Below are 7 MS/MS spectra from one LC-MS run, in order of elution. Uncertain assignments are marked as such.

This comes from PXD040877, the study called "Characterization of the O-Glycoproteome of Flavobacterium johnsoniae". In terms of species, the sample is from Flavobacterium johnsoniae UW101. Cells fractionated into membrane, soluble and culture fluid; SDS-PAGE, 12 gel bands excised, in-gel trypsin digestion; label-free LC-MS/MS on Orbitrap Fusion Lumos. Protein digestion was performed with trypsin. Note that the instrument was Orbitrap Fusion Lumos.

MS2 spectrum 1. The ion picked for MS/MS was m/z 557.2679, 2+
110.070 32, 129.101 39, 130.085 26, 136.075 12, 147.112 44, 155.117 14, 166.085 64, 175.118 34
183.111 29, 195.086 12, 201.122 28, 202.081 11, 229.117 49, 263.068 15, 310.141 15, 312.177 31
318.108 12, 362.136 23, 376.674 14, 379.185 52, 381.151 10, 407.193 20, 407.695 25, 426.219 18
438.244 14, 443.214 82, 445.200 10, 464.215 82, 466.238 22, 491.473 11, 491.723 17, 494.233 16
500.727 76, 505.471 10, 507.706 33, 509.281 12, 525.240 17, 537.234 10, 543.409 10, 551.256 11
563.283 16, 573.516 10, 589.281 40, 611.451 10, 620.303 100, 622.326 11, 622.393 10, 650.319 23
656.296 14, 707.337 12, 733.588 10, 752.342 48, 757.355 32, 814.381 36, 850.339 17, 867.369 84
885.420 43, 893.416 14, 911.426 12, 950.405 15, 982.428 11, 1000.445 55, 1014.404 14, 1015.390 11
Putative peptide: IDAGHGVGPM(diox)K (90%)
Matched peaks: 620.303: y6; 464.215: y4; 443.214: y9++; 500.727: y10++; 1000.445: y10; 379.185: y7++; 229.117: b2; 147.112: y1; 885.420: y9; 129.101: y1-H2O; 814.381: y8; 757.355: y7; 110.070: imm. H; 201.122: a2; 130.085: y1-NH3; 407.695: y8++; 650.319: b7; 466.238: a5; 407.193: y3; 491.723: y10-H2O++; 563.283: y5; 494.233: b5; 310.141: y2; 707.337: b8; 195.086: int. GH; 318.108: int. GPM(diox); 551.256: b6; 982.428: y10-H2O; 622.326: a7; 381.151: int. DAGH

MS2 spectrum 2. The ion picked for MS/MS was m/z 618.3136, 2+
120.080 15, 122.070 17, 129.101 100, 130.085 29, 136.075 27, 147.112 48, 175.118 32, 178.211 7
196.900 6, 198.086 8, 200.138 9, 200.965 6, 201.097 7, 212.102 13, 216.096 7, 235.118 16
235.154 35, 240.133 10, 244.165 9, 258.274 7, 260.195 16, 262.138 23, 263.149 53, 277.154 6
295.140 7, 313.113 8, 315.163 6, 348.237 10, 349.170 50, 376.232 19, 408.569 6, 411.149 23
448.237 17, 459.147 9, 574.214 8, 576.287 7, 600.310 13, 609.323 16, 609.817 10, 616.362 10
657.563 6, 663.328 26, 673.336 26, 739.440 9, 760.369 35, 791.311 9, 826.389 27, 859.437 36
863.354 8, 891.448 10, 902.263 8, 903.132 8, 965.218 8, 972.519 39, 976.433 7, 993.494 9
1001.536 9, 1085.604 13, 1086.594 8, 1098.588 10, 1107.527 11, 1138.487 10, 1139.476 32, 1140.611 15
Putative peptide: KTDGW(diox)NEILK (40%); something unlisted (60%)
Matched peaks: 129.101: y1-H2O; 147.112: y1; 130.085: y1-NH3; 260.195: y2; 1107.527: y9; 616.362: y5; 891.448: y7; 863.354: b7; 976.433: b8

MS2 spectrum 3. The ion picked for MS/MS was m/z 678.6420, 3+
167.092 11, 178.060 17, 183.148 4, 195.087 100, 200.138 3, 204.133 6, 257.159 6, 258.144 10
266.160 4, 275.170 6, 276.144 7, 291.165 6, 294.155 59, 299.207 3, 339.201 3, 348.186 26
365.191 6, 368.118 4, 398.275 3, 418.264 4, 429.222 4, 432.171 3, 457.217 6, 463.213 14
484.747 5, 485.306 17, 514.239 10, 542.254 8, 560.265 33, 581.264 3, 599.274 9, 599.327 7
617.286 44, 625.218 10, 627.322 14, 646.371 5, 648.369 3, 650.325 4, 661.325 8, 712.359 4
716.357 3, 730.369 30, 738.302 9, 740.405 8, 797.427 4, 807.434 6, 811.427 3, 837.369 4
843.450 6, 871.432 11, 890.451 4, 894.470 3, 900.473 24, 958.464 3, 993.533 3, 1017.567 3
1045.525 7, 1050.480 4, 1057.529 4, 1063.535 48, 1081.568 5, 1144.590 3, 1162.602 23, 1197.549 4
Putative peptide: DDHEQIVFC(cam)NDKDTGLK (90%)
Matched peaks: 258.144: y5-H2O++; 625.218: b5; 738.302: b6; 599.274: y10++; 837.369: b7; 418.264: y4; 368.118: b3; 1197.549: y10; 890.451: y8; 1050.480: y9; 299.207: y3-H2O

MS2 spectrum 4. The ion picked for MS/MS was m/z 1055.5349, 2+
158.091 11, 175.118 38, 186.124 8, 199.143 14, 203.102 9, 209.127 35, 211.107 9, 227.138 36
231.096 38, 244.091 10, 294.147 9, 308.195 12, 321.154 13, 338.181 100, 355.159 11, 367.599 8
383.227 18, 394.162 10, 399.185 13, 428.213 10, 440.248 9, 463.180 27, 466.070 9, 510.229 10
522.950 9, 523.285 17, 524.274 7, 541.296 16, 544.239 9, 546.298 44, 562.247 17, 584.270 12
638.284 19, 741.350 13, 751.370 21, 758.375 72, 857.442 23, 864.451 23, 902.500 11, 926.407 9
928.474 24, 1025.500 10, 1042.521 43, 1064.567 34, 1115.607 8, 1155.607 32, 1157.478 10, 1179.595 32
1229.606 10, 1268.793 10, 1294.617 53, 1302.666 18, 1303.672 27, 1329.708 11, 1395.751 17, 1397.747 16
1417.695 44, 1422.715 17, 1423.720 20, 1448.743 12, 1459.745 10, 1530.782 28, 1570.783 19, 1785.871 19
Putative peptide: (+26)-LSVGGTFKDDSIIIQGDYR (90%)
Matched peaks: 338.181: y2; 1294.617: y11; 175.118: y1; 227.138: b2; 209.127: b2-H2O; 1064.567: y9; 1179.595: y10; 864.451: y7; 751.370: y6; 1423.720: y12 iso1; 638.284: y5; 383.227: b4; 523.285: b6-H2O; 1422.715: y12; 541.296: b6; 199.143: a2; 321.154: y2-NH3; 308.195: b3-H2O; 158.091: y1-NH3; 510.229: y4; 1229.606: b12-NH3; 440.248: b5; 524.274: y9-NH3++

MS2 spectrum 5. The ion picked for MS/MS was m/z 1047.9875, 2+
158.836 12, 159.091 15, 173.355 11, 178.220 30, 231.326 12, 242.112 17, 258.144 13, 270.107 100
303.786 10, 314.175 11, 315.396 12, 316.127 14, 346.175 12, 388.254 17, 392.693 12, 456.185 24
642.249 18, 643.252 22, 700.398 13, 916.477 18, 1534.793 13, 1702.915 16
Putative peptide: (+26)-NEWEGFVQVTDTQM(ox)LQK (40%); something unlisted (60%)
Matched peaks: 270.107: b2; 456.185: b3; 642.249: b5; 916.477: y8-CH4SO; 388.254: y3; 242.112: a2; 159.091: imm. W; 316.127: int. EW; 258.144: y2-NH3; 700.398: y6-CH4SO

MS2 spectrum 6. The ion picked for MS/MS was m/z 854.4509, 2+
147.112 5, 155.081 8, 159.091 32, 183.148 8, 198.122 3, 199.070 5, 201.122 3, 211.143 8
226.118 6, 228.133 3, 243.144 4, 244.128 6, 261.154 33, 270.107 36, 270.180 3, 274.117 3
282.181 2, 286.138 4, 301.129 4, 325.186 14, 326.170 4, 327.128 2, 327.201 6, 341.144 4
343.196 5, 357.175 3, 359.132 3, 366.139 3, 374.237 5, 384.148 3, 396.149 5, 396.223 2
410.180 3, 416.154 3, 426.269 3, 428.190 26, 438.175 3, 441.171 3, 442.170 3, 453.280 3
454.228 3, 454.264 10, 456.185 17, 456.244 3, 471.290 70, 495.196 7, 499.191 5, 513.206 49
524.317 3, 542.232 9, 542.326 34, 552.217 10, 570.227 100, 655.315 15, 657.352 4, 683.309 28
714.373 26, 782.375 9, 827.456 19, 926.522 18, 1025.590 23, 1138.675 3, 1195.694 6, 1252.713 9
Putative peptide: (+26)-AGDWGGIVVLGDAPINK (90%)
Matched peaks: 570.227: b6; 471.290: y4; 513.206: b5; 270.107: b3; 542.326: y5; 261.154: y2; 159.091: imm. W; 683.309: b7; 714.373: y7; 428.190: a4; 1025.590: y10; 827.456: y8; 926.522: y9; 456.185: b4; 655.315: a7; 325.186: int. PIN; 454.264: y4-NH3; 552.217: b6-H2O; 782.375: b8; 542.232: a6; 1252.713: y13; 183.148: int. PI-CO; 211.143: int. PI; 155.081: b2; 495.196: b5-H2O; 1195.694: y12; 244.128: y2-NH3; 327.201: int. GGIV; 374.237: y3; 147.112: y1; 301.129: int. WGG; 243.144: y2-H2O; 657.352: y6; 341.144: int. GDAP; 286.138: int. LGD; 1138.675: y11; 453.280: y4-H2O; 357.175: int. LGDA; 416.154: int. GDWG; 228.133: int. IN; 438.175: b4-H2O; 270.180: int. GIV; 359.132: int. GDW; 396.223: int. APIN; 282.181: int. API

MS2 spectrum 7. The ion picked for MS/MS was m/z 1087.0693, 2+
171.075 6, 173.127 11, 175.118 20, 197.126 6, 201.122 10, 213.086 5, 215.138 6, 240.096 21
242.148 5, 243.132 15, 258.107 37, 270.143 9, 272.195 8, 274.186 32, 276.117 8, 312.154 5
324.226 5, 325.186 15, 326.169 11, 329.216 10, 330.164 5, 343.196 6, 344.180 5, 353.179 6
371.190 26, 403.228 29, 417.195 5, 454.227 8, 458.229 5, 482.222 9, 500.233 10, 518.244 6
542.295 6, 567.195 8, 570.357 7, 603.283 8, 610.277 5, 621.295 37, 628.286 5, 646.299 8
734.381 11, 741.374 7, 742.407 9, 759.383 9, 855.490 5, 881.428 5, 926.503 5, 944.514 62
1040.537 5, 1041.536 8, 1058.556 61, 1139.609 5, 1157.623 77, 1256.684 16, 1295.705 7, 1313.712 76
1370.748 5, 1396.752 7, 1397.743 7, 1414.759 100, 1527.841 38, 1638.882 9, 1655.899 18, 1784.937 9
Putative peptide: TSSLEQLTGVVNPLIW(diox)EVR (90%)
Matched peaks: 1414.759: y12; 1157.623: y9; 1313.712: y11; 944.514: y7; 1058.556: y8; 1527.841: y13; 621.295: y4; 258.107: b3-H2O; 274.186: y2; 403.228: y3; 371.190: b4-H2O; 175.118: y1; 1655.899: y14; 1256.684: y10; 325.186: int. NPL; 243.132: int. LE; 734.381: y5; 173.127: int. SL-CO; 201.122: int. SL; 500.233: b5-H2O; 759.383: b7; 1638.882: y14-NH3; 1784.937: y15; 603.283: y4-H2O; 646.299: b6; 1041.536: y8-NH3; 276.117: b3; 1295.705: y11-H2O; 1397.743: y12-NH3; 1396.752: y12-H2O; 741.374: b7-H2O; 518.244: b5; 171.075: b2-H2O; 215.138: int. LT; 197.126: int. LT-H2O; 343.196: int. QLT; 542.295: int. PLIW(diox); 330.164: int. SLE; 1040.537: y8-H2O; 312.154: int. SLE-H2O; 242.148: int. QL; 417.195: int. SSLE; 926.503: y7-H2O; 628.286: b6-H2O; 324.226: int. PLI; 1139.609: y9-H2O